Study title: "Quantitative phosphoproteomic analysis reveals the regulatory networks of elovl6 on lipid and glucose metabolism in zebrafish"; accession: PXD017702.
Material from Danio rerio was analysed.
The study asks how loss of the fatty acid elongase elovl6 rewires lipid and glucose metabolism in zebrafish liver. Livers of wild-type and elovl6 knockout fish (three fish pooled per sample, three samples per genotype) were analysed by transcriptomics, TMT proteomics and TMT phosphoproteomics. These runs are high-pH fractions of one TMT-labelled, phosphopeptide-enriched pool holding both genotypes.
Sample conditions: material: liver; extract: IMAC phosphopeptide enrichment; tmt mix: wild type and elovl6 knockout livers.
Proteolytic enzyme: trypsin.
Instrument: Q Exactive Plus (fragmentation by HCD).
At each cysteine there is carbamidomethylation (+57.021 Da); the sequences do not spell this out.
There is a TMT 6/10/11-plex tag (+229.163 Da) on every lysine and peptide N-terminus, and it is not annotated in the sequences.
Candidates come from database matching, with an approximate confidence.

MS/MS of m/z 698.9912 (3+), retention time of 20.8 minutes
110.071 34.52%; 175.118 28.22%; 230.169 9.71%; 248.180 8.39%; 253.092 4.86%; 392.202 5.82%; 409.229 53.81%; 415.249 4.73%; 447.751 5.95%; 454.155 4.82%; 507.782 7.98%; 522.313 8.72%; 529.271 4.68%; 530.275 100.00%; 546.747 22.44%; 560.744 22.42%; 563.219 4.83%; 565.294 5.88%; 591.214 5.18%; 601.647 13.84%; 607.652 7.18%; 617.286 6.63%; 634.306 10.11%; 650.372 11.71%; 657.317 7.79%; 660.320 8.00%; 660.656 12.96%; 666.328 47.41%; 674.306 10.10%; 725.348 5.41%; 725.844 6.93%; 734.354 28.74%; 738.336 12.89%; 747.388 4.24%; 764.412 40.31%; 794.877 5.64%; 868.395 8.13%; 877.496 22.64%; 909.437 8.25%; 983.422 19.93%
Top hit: NADPGS[+79.9663]DDHLNQIPHR
Estimated confidence: confident, 99%
Modifications: phosphorylation on S6 | Mass error: +1.7 ppm | Share of listed intensity explained: 80% | Cleavages seen: 10 of 15 | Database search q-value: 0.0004 | From protein: Coiled-coil domain-containing protein 137 (ccdc137, Q08C68) | Location: 23-38 | Species: Danio rerio | Observed mass: 2093.952 Da
Fragment annotation:
- 530.275: b3
- 409.229: y3
- 666.328: parent-H3PO4 3+
- 764.412: y6
- 110.071: imm(H)
- 734.354: y13-H3PO4 2+
- 175.118: y1
- 877.496: y7
- 560.744: b9-H3PO4 2+
- 983.422: b8-H3PO4
- 738.336: b12-H3PO4 2+
- 650.372: y5
- 674.306: b11-H3PO4 2+
- 230.169: cleaved tag
- 522.313: y4
- 868.395: b7-H3PO4
- 507.782: y8 2+
- 657.317: y11-H3PO4 2+
- 617.286: b10-H3PO4 2+
- 565.294: y9 2+
- 392.202: y3-NH3
- 794.877: b13-H3PO4 2+
- 253.092: int. DH
- 415.249: b2
- 747.388: y6-NH3